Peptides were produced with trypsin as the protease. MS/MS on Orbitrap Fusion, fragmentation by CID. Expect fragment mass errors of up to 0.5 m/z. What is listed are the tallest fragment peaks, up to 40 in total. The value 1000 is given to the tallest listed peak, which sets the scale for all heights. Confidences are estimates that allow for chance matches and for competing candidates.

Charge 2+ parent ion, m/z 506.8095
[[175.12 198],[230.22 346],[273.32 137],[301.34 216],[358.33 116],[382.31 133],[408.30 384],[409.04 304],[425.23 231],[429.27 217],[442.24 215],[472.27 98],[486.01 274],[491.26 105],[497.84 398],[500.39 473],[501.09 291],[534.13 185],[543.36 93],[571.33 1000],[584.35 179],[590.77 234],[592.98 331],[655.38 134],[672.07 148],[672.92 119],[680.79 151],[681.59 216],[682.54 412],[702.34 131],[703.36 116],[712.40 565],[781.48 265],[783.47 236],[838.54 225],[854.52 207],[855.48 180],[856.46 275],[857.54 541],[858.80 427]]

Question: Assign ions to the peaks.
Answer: 571.33 -> b5; 712.40 -> y8; 500.39 -> b4; 497.84 -> prec-H2O++; 781.48 -> b7; 425.23 -> y4-NH3; 838.54 -> b8; 429.27 -> b3; 301.34 -> b1; 442.24 -> y4; 175.12 -> y1; 584.35 -> y6; 273.32 -> a1; 655.38 -> y7; 358.33 -> b2; 472.27 -> a4; 543.36 -> a5

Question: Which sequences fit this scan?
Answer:
1. (+229.16)-AGAAAPLGR 99%

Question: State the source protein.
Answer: Protein kinase domain-containing protein (PAPYR_10027, A0ABQ8U6Y4), residues 1429 to 1437.

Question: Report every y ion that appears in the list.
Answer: y1, y4, y6, y7 and y8.

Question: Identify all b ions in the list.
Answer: b1, b2, b3, b4, b5, b7 and b8.